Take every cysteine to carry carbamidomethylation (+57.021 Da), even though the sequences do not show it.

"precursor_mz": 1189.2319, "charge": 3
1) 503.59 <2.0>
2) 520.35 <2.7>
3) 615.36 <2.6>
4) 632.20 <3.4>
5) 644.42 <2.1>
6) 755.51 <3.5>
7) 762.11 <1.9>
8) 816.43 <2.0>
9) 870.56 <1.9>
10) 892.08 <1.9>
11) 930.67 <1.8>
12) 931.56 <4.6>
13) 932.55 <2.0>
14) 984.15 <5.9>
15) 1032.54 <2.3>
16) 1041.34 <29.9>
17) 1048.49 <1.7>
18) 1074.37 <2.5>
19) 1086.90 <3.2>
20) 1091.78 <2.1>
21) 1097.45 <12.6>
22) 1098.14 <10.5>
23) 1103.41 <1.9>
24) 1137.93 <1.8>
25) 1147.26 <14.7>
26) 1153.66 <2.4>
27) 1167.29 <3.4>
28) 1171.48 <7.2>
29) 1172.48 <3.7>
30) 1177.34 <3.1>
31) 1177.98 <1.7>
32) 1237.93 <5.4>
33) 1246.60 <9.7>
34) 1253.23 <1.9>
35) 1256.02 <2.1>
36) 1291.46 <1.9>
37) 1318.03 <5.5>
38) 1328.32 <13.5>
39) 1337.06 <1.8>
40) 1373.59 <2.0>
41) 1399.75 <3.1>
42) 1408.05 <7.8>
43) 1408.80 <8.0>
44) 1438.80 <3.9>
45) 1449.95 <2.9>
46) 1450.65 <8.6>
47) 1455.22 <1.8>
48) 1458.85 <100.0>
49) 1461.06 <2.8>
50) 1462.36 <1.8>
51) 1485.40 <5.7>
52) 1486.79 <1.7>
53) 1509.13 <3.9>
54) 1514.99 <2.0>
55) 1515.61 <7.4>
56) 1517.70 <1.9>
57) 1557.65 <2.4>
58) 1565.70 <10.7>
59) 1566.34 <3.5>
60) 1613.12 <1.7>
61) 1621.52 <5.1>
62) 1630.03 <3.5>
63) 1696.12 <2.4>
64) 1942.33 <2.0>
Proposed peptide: CFQTITCYQAVINNLDDAHEQIDTAIATALR (prob. 0.99)
Chemical formula: C152H241N43O52S2
Theoretical neutral mass: 3564.6977 Da
Explained intensity: 67%
Bonds covered: 15 of 30
Residues whose order the peaks leave open: C1-F2, T4-I5, Q9-A10, N14-D17, H19-I22, D23-A25, I26-L30
Fragment assignments:
632.20,b5-H2O
644.42,y6
755.51,y14++
931.56,y9
932.55,y9 M+1
984.15,y18++
1041.34,y19++
1074.37,b8
1086.90,y29+++
1097.45,y20++
1147.26,y21++
1246.60,y23++
1318.03,b22++
1328.32,y24++
1408.05,y25++
1438.80,y13
1450.65,y26-NH3++
1458.85,y26++
1509.13,b26-H2O++
1565.70,y28++
1630.03,y29++
1696.12,b30++

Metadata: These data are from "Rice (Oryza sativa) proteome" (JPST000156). Species: Oryza sativa. Recorded for this sample: material: undifferentiated cultured cells; extract: tryptic digest; fraction: IEF fraction 1. For digestion, trypsin was used. MS instrument: LTQ Orbitrap. MS2 resolution: low (0.5 m/z tolerance).